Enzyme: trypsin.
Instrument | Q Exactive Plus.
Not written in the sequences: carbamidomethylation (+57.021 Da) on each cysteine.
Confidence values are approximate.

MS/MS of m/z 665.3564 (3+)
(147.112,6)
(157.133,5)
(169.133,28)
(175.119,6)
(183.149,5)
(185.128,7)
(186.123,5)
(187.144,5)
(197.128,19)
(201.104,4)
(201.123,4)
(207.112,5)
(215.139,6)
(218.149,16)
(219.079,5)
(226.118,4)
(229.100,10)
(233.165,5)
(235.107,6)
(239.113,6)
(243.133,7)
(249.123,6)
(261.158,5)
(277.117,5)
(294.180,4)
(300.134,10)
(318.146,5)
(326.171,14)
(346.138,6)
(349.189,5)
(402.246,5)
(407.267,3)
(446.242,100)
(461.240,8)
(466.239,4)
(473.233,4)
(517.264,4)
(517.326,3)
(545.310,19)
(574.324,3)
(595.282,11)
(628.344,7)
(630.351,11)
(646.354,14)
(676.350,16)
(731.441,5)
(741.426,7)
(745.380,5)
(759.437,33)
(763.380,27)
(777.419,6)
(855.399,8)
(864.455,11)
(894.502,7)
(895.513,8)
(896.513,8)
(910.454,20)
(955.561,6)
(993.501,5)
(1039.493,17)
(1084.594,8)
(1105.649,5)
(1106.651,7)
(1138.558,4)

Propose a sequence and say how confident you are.
GKFALEIPVEFSMVPMAK (secure, 99%)

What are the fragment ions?
147.11 [y1] | 157.13 [int AL-CO] | 169.13 [int PV-CO] | 185.13 [int AL] | 186.12 [b2] | 197.13 [int PV] | 201.10 [int PM-CO] | 201.12 [y2-NH3] | 207.11 [int FS-CO] | 215.14 [int LE-CO] | 218.15 [y2] | 219.08 [int SM] | 229.10 [int PM] | 235.11 [int FS] | 243.13 [int LE] | 249.12 [int EF-CO] | 277.12 [int EF] | 300.13 [int PMA] | 318.15 [int SMV] | 326.17 [int PVE] | 349.19 [y3] | 446.24 [y4] | 461.24 [int FALE] | 545.31 [y5] | 628.34 [b6-H2O] | 646.35 [b6] | 676.35 [y6] | 731.44 [a7] | 741.43 [b7-H2O] | 759.44 [b7] | 763.38 [y7] | 910.45 [y8] | 955.56 [b9] | 1039.49 [y9] | 1084.59 [b10] | 1138.56 [y10]

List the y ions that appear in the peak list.
y1, y2, y3, y4, y5, y6, y7, y8, y9 and y10.

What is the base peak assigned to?
At m/z 446.242: y4, corresponding to the last 4 residues (PMAK), charge 1+.